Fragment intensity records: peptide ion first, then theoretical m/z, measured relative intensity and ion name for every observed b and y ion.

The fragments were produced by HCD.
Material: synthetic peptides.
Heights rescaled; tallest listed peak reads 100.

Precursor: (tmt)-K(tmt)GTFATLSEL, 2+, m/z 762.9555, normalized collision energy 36
132.102:2% "y1+"
261.145:2% "y2+"
348.177:2% "y3+"
482.305:41% "b5++"
532.829:100% "b6++"
587.428:5% "b1+"
589.371:42% "b7++"
632.887:37% "b8++"
644.450:1% "b2+"
697.408:16% "b9++"
745.497:3% "b3+"
892.566:5% "b4+"
963.603:8% "b5+"
1064.651:8% "b6+"
1177.734:2% "b7+"
1264.767:1% "b8+"

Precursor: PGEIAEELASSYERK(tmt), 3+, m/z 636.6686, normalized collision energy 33
155.081:23% "b2+"
266.692:3% "y2++"
284.124:64% "b3+"
376.276:7% "y1+"
397.208:15% "b4+"
456.261:2% "y5++"
468.245:5% "b5+"
499.777:6% "y6++"
532.377:2% "y2+"
535.296:12% "y7++"
591.838:23% "y8++"
597.288:2% "b6+"
656.359:28% "y9++"
720.880:46% "y10++"
726.330:2% "b7+"
756.399:100% "y11++"
812.941:33% "y12++"
877.462:13% "y13++"
905.973:40% "y14++"
998.547:2% "y6+"
1069.584:3% "y7+"

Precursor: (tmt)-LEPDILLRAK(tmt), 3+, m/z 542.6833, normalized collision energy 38
302.211:1% "y3++"
343.254:11% "b1+"
358.753:2% "y4++"
376.276:26% "y1+"
415.295:2% "y5++"
447.313:19% "y2+"
471.837:100% "y6++"
472.297:9% "b2+"
529.350:3% "y7++"
577.877:31% "y8++"
590.369:7% "b8++"
625.887:2% "b9++"
642.398:13% "y9++"
684.377:64% "b4+"
797.461:18% "b5+"
910.545:7% "b6+"
1023.629:2% "b7+"
1154.746:4% "y8+"

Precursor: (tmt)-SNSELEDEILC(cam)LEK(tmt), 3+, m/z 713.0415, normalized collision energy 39
317.202:4% "b1+"
376.276:87% "y1+"
389.720:5% "y4++"
431.245:7% "b2+"
505.318:94% "y2+"
518.277:10% "b3+"
618.402:62% "y3+"
647.320:75% "b4+"
760.404:54% "b5+"
778.433:78% "y4+"
889.446:35% "b6+"
891.517:35% "y5+"
1004.473:53% "b7+"
1133.516:100% "b8+"
1246.600:16% "b9+"
1359.684:7% "b10+"

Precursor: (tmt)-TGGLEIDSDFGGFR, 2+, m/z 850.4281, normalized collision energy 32
175.119:15% "y1+"
322.187:2% "y2+"
331.218:16% "b1+"
379.209:2% "y3+"
388.239:6% "b2+"
436.230:4% "y4+"
445.261:7% "b3+"
558.345:11% "b4+"
583.299:100% "y5+"
687.387:27% "b5+"
698.326:3% "y6+"
785.358:58% "y7+"
800.472:11% "b6+"
900.385:8% "y8+"
915.498:50% "b7+"
1002.531:4% "b8+"
1013.469:12% "y9+"
1117.557:60% "b9+"
1142.511:8% "y10+"
1255.595:3% "y11+"
1264.626:5% "b10+"
1312.617:4% "y12+"
1321.647:4% "b11+"
1369.638:15% "y13+"
1378.669:6% "b12+"
1525.737:6% "b13+"

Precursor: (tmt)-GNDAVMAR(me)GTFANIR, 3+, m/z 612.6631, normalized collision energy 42
175.119:75% "y1+"
287.192:7% "b1+"
288.203:10% "y2+"
401.235:13% "b2+"
402.246:4% "y3+"
473.283:9% "y4+"
510.291:5% "y9++"
516.262:100% "b3+"
575.811:4% "y10++"
587.299:74% "b4+"
608.819:12% "b10++"
620.352:13% "y5+"
660.864:50% "y12++"
682.353:16% "b11++"
686.367:58% "b5+"
717.872:21% "b12++"
718.377:14% "y13++"
721.399:12% "y6+"
774.893:38% "b13++"
775.399:35% "y14++"
778.421:53% "y7+"
817.408:30% "b6+"
831.435:17% "b14++"
888.445:11% "b7+"

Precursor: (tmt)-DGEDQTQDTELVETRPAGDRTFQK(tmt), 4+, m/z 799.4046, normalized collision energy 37
345.197:34% "b1+"
376.276:35% "y1+"
402.219:9% "b2+"
416.901:4% "y9+++"
454.779:78% "y5++"
468.935:4% "y10+++"
502.618:69% "y11+++"
504.334:16% "y2+"
531.261:34% "b3+"
545.632:4% "y12+++"
578.655:6% "y13+++"
616.349:52% "y14+++"
624.849:79% "y9++"
646.288:100% "b4+"
651.403:12% "y3+"
659.364:5% "y15+++"
693.046:92% "y16+++"
731.388:6% "y17+++"
752.450:25% "y4+"
753.423:22% "y11++"
774.075:9% "y18+++"
774.347:53% "b5+"
807.757:10% "y19+++"
815.056:17% "b20+++"
817.944:8% "y12++"
850.443:47% "y20+++"
867.478:16% "y13++"
875.394:30% "b6+"
888.786:18% "y21+++"
908.552:5% "y5+"
924.020:8% "y14++"
931.800:9% "y22+++"
940.448:10% "b23+++"
950.807:40% "y23+++"
973.961:13% "b15++"
988.542:10% "y15++"
1003.453:14% "b7+"
1039.066:19% "y16++"
1096.579:21% "y17++"
1118.480:45% "b8+"
1144.030:27% "b19++"
1160.608:9% "y18++"
1211.132:12% "y19++"
1248.690:6% "y9+"
1332.675:8% "y21++"
1348.570:21% "b10+"
1461.654:8% "b11+"
1560.723:6% "b12+"

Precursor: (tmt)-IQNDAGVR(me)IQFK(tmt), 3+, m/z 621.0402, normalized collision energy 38
343.254:28% "b1+"
376.276:26% "y1+"
471.313:8% "b2+"
523.344:21% "y2+"
545.850:6% "y7++"
549.317:8% "b8++"
581.369:100% "y8++"
585.356:4% "b3+"
651.403:19% "y3+"
669.888:5% "b10++"
695.904:5% "y10++"
700.383:47% "b4+"
759.933:26% "y11++"
764.487:20% "y4+"
771.420:8% "b5+"
828.441:25% "b6+"
927.510:9% "b7+"

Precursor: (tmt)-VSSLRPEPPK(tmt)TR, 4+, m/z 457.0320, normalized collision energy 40
175.119:44% "y1+"
276.167:4% "y2+"
276.515:1% "y5+++"
329.239:17% "b1+"
351.880:1% "y7+++"
365.742:11% "y4++"
386.748:24% "b5++"
414.269:100% "y5++"
416.271:20% "b2+"
435.274:5% "b6++"
441.608:1% "y9+++"
470.619:1% "y10+++"
478.790:7% "y6++"
499.630:5% "y11+++"
499.795:43% "b7++"
503.303:47% "b3+"
517.320:8% "b10+++"
527.316:30% "y7++"
548.322:6% "b8++"
551.003:9% "b11+++"
596.848:6% "b9++"
605.367:7% "y8++"
616.387:14% "b4+"
633.424:13% "y3+"
705.425:2% "y10++"
730.477:8% "y4+"
748.941:10% "y11++"
827.530:15% "y5+"
956.573:3% "y6+"
998.583:1% "b7+"
1053.625:5% "y7+"
1209.727:2% "y8+"

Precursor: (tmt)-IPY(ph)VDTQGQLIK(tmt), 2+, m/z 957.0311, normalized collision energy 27
343.254:100% "b1+"
376.276:17% "y1+"
489.360:4% "y2+"
602.444:4% "y3+"
782.405:2% "b4+"
785.908:23% "y11++"
787.524:4% "y5+"
897.432:9% "b5+"
915.582:1% "y6+"
1016.630:11% "y7+"
1126.538:2% "b7+"
1131.657:2% "y8+"
1230.725:2% "y9+"
1311.618:1% "b9+"
1424.702:1% "b10+"
1537.786:4% "b11+"
1570.808:42% "y11+"